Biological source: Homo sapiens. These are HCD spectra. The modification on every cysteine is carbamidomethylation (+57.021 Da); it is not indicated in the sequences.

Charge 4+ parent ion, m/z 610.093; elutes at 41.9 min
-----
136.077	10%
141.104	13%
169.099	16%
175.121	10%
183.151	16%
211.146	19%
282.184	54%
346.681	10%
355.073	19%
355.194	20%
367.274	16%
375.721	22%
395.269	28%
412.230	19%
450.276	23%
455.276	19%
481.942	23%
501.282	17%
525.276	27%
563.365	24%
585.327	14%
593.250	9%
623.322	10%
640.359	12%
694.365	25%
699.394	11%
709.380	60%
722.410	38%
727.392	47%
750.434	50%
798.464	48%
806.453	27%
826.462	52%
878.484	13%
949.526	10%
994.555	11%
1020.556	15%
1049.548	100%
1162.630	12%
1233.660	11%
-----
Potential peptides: {"RLGQQGSVPAPLALPSDPQLHQK": "probable"}
PTMs: none | Calculated mass: 2436.3237 Da | Protein's organism: Homo sapiens | Neutral mass: 2436.343 Da | Residues whose order the peaks leave open: R1-Q4, Q5-G6, P9-A10, P11-L12, P15-D17, P18-L20, H21-K23
Fragment matches:
412.230	y(3)
750.434	y(6)
375.721	y(6)++
1049.548	y(9)
525.276	y(9)++
1162.630	y(10)
1233.660	y(11)
722.410	y(13)++
481.942	y(13)+++
806.453	y(15)++
455.276	b(4)
640.359	b(6)
727.392	b(7)
826.462	b(8)
994.555	b(10)
709.380	b(7)-H2O
355.194	b(7)-H2O++
699.394	a(7)
798.464	a(8)
141.104	internal PA-CO
169.099	internal PA
183.151	internal PL-CO
211.146	internal PL
282.184	internal APL
395.269	internal PLAL
450.276	internal PAPLA
563.365	internal PAPLAL